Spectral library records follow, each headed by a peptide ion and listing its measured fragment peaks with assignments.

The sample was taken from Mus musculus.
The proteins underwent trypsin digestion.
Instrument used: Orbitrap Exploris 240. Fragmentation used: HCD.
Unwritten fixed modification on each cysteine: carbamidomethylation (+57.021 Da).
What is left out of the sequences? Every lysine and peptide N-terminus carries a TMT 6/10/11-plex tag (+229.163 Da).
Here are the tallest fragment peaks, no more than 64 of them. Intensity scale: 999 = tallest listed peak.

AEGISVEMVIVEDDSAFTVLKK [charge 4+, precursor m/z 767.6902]
117.070|82
119.086|92
120.081|71 [Imm-F]
121.065|58
121.101|56
123.081|96
125.060|81
133.065|54
133.101|90
135.081|58
141.091|53
143.086|46
145.101|60
147.081|46
149.096|91
151.075|61
157.101|73
159.117|45
161.096|42
167.107|43
169.086|44
175.112|62
177.091|68
185.165|109 [int(VI-CO)]
193.122|58
213.160|63 [int(VI)]
219.138|50
229.118|83 [int(VE)]
230.170|155 [tag ion]
316.151|54 [int(SVE)]
335.193|51
367.271|57 [y2^2+]
376.276|151 [y1]
384.727|168
393.732|68
423.813|69 [y3^2+]
458.254|275
473.349|64 [y4^2+]
487.272|52 [b3]
523.774|101
523.871|134 [y5^2+]
573.308|60
597.406|226 [y6^2+]
600.357|197 [b4]
632.924|122 [y7^2+]
669.378|213 [b5-H2O]
676.440|282 [y8^2+]
687.389|287 [b5]
733.534|116 [y2]
733.954|202 [y9^2+]
786.457|266 [b6]
791.467|321 [y10^2+]
846.619|153 [y3]
846.983|106 [y11-H2O^2+]
855.989|484 [y11^2+]
887.508|50 [a7]
905.523|455 [y12^2+]
915.499|999 [b7]
945.688|83 [y4]
962.065|247 [y13^2+]
1046.541|487 [b8]
1046.735|125 [y5]
1145.609|224 [b9]
1193.809|66 [y6]
Reliability: 0.99